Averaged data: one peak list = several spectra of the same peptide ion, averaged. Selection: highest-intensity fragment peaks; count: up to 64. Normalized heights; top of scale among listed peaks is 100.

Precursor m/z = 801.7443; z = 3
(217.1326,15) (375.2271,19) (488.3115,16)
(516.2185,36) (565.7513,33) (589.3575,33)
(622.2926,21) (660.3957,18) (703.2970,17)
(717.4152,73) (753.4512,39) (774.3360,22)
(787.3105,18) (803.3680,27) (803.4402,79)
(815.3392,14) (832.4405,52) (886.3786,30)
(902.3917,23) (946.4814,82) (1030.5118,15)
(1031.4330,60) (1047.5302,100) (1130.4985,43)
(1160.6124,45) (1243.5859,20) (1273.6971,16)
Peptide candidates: {"MIASGDQAQEVIITNDGATILSR": "99%"}
Calculated monoisotopic mass: 2402.2111 Da | Order not shown by the fragments: M1-Q7, L21-R23
Marked peaks: a2 217.1326; y3 375.2271; y4 488.3115; y5 589.3575; y6 660.3957; b7 703.2970; y7 717.4152; b8 774.3360; y8 832.4405; b9 902.3917; y9 946.4814; y10-NH3 1030.5118; b10 1031.4330; y10 1047.5302; b11 1130.4985; y11 1160.6124; b12 1243.5859; y12 1273.6971

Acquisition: Organism of origin: Zea mays. Fragmentation mode: CID.